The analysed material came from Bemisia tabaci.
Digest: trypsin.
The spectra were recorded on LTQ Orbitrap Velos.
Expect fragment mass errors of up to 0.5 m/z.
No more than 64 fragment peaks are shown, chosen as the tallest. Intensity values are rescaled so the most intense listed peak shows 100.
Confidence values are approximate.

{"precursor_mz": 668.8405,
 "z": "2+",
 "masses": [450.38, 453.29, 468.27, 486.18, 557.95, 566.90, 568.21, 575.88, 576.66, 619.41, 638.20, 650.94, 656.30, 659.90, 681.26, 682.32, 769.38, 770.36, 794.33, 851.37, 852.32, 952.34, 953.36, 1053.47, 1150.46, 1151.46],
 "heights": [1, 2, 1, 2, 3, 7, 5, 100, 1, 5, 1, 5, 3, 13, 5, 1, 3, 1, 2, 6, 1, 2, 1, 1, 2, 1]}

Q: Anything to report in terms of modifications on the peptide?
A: Modifications to report: none.

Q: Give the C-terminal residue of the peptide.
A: Arginine, written R.

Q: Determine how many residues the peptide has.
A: The peptide is 12 residues long.

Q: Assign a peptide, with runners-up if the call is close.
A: VSPTTGLIDYDR, probability 99%

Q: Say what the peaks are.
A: 575.88 y10^2+ | 659.90 p-H2O^2+ | 566.90 y10-H2O^2+ | 851.37 y7 | 619.41 y11^2+ | 568.21 y4 | 681.26 y5 | 769.38 b8 | 656.30 b7 | 1150.46 y10 | 952.34 y8 | 486.18 b5 | 852.32 y7 isotope | 1151.46 y10 isotope | 770.36 b8 isotope | 953.36 y8 isotope | 682.32 y5 isotope

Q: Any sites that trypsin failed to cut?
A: There are none.

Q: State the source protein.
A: Serine hydroxymethyltransferase (BEMITA_LOCUS12889, A0A7S5HGG8), residues 169 to 180.